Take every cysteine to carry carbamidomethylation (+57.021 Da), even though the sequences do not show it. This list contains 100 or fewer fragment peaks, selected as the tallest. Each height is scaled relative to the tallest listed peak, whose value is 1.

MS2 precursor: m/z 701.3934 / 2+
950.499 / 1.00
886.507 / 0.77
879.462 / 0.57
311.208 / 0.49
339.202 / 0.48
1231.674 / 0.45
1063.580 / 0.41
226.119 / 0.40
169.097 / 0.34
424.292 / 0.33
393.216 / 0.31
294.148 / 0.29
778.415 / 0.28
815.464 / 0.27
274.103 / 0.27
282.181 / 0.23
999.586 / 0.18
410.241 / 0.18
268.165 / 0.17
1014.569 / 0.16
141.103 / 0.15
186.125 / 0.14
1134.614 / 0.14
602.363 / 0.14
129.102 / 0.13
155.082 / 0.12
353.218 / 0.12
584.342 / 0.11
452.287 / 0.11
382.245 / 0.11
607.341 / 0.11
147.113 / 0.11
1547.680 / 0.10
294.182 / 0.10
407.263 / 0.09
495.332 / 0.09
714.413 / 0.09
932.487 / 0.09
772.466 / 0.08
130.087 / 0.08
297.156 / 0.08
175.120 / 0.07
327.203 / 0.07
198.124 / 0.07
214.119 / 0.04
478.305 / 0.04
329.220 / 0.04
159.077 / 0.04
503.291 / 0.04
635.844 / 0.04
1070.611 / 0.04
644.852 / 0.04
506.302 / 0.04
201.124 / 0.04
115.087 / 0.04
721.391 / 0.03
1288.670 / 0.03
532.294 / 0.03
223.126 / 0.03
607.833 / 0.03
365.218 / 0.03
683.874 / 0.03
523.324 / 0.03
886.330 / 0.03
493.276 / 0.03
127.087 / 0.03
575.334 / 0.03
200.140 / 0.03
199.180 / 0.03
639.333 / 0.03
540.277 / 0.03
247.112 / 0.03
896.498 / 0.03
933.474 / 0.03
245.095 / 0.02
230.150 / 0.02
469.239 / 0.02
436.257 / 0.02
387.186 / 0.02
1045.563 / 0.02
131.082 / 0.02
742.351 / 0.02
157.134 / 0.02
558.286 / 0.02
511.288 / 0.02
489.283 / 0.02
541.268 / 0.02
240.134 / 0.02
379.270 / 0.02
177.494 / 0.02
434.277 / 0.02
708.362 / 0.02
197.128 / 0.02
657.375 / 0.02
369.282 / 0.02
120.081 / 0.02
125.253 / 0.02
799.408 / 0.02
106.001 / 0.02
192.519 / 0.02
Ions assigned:
147.113,y(1)+ +K
294.148,y(2)+ +M[Oxidation]
393.216,y(3)+ +V
506.302,y(4)+ +I
607.341,y(5)+ +T
721.391,y(6)+ +N
778.415,y(7)+ +G
879.462,y(8)+ +T
950.499,y(9)+ +A
1063.580,y(10)+ +L
532.294,y(10)++
1134.614,y(11)+ +A
1231.674,y(12)+ +P
644.852,y(13)++ +G
268.165,b(3)+ +IGP
339.202,b(4)+ +A
452.287,b(5)+ +L
523.324,b(6)+ +A
129.102,y(1)-H2O+
130.087,y(1)-NH3+
230.150,y(2)-CH4SO+
329.220,y(3)-CH4SO+
714.413,y(7)-CH4SO+
815.464,y(8)-CH4SO+
932.487,y(9)-H2O+
933.474,y(9)-NH3+
999.586,y(10)-CH4SO+
1045.563,y(10)-H2O+
607.833,y(12)-NH3++
635.844,y(13)-H2O++
434.277,b(5)-H2O+
311.208,a(4)+
424.292,a(5)+
495.332,a(6)+
127.087,internal-GP-CO
131.082,internal-TG-CO
141.103,internal-PA-CO
155.082,internal-GP
159.077,internal-TG
169.097,internal-PA
226.119,internal-GPA
247.112,internal-VM[Oxidation]
282.181,internal-PAL
353.218,internal-PALA
511.288,internal-PALATG
First choice: IGPALATGNTIVM[Oxidation]K (prob. 0.99)
Mods: oxidation on M13
Theoretical neutral mass: 1400.7697 Da
Precursor mass error: +1.8 ppm
Matched intensity: 69%
Protein match: Aldehyde dehydrogenase (SMACR_08869, A0A8S8ZEQ2)
Observed mass: 1400.772 Da
Order not fixed by the main ion series: none

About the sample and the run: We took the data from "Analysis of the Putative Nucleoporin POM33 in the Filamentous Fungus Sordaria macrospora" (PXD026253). In terms of species, the sample is from Sordaria macrospora. Sample details: material: mycelium; medium: biomalt maize medium (BMM), liquid; time: 3 days growth; extract: anti-TagRFP-T pulldown, in-gel tryptic digest. Proteins were proteolysed with trypsin. Which instrument? Q Exactive HF. Charge deconvolution was applied to those fragments whose charge was readable.